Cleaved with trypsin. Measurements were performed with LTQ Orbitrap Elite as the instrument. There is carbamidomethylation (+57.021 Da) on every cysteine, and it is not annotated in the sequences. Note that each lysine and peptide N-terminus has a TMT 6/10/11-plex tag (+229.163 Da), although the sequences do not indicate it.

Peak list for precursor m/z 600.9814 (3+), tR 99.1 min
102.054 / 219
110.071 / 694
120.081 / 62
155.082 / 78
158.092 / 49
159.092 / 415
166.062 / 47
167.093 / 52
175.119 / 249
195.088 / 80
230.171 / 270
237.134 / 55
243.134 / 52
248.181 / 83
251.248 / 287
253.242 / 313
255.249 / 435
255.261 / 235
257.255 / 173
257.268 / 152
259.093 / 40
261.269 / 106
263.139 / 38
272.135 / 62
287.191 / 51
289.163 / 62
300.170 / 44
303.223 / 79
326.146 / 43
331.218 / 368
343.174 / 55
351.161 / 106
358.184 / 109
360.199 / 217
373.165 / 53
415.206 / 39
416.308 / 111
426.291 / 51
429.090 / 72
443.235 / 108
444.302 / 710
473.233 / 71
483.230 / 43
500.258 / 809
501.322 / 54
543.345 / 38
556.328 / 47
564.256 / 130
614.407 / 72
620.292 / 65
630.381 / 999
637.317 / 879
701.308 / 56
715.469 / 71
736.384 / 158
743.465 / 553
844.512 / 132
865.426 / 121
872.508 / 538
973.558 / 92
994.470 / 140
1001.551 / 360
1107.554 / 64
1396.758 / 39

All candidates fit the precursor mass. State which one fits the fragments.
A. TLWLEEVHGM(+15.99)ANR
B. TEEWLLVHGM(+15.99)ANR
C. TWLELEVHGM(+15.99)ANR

Pick A, TLWLEEVHGM(+15.99)ANR. The matched b and y ions number 12 for A, 8 for B and 10 for C.

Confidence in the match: 99%
Ions assigned: Imm-E at 102.054; Imm-H at 110.071; y1-NH3 at 158.092; Imm-W at 159.092; HG-CO internal at 167.093; y1 at 175.119; HG internal at 195.088; tag ion at 230.171; VH internal at 237.134; LE internal at 243.134; EE internal at 259.093; y2-NH3 at 272.135; y2 at 289.163; LW internal at 300.170; a1 at 303.223; b1 at 331.218; y3-NH3 at 343.174; y6^2 at 351.161; y3 at 360.199; a2 at 416.308; b2-H2O at 426.291; y4-CH4SO at 443.235; b2 at 444.302; y5-CH4SO at 500.258; y5 at 564.256; b3 at 630.381; y6-CH4SO at 637.317; y6 at 701.308; a4 at 715.469; y7-CH4SO at 736.384; b4 at 743.465; a5 at 844.512; y8-CH4SO at 865.426; b5 at 872.508; a6 at 973.558; y9-CH4SO at 994.470; b6 at 1001.551; y10-CH4SO at 1107.554